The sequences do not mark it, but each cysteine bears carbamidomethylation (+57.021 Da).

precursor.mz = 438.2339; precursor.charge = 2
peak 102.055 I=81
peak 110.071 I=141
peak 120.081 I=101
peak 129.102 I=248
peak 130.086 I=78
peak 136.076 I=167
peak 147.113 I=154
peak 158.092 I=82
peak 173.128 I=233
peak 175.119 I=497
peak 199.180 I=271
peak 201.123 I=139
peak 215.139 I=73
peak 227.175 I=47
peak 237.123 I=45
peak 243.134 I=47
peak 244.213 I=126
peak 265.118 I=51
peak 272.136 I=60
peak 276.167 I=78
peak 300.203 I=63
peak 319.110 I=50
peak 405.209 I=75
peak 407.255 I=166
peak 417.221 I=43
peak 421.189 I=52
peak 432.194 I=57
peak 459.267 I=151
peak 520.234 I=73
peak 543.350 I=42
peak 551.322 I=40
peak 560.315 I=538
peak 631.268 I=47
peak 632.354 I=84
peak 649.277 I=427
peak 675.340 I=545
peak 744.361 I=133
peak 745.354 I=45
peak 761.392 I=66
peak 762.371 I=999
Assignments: 175.119 y(1) | 459.267 y(4) | 560.315 y(5) | 675.340 y(6) | 762.371 y(7) | 201.123 b(2) | 158.092 y(1)-NH3 | 272.136 y(2)-NH3 | 744.361 y(7)-H2O | 173.128 a(2)
Rank 1: ISDTGINR 99%
Mods: none
Formula: C35H62N12O14
Theoretical neutral mass: 874.4508 Da
Backbone bonds with an ion: 5 of 7
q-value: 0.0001
Source protein: Uncharacterized protein (EHI_023330, C4LUP4)
Species: Entamoeba histolytica
Precursor neutral mass: 874.453 Da
Order taken from the database: G5-N7

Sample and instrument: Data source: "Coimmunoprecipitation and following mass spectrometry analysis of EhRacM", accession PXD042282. Organism: Entamoeba histolytica HM-1:IMSS. The sample: strain: HM-1:IMSS; material: trophozoites; genotype: HA-EhRacM overexpression; treatment: DSP crosslinking; medium: BIS medium; extract: anti-HA co-immunoprecipitation eluate. The protease used was trypsin. Source instrument: Orbitrap Fusion Lumos.